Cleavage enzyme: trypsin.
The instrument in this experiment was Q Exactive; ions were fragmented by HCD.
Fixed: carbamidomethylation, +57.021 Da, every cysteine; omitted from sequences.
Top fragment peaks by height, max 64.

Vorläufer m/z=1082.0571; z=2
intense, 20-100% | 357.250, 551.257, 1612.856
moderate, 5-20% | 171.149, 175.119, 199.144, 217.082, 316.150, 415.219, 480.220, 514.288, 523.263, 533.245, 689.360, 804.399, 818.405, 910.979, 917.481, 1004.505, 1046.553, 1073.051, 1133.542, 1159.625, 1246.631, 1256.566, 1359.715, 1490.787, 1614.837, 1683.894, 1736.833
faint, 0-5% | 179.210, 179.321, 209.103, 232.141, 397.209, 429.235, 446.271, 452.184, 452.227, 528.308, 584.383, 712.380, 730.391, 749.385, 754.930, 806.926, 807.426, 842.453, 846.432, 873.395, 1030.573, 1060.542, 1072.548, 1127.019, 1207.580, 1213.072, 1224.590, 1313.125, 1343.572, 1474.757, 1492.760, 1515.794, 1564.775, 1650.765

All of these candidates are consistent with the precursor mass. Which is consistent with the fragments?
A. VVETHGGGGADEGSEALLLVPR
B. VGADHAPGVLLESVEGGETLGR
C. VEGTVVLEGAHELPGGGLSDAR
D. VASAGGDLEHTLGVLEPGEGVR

Answer: B
Matched b and y ions: 3 for A, 22 for B, 1 for C and 2 for D.

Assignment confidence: 99%
Fragment ions:
  175.119 y1 +R
  232.141 y2 +G
  446.271 y4 +TL
  689.360 y7 +GGE
  818.405 y8 +E
  1004.505 y10 +SV
  1133.542 y11 +E
  1359.715 y13 +LL
  1515.794 y15 +GV
  1612.856 y16 +P
  806.926 y16++
  1683.894 y17 +A
  842.453 y17++
  910.979 y18++ +H
  480.220 b5
  551.257 b6 +A
  804.399 b9 +PGV
  917.481 b10 +L
  1030.573 b11 +L
  1159.625 b12 +E
  1246.631 b13 +S
  1474.757 b15 +VE
  533.245 b6-H2O
  452.227 a5
  523.263 a6
  1073.051 prec-H2O++
  209.103 HA internal
  217.082 ES internal
  316.150 ESV internal
  429.235 LESV internal
  807.426 y16++ M+1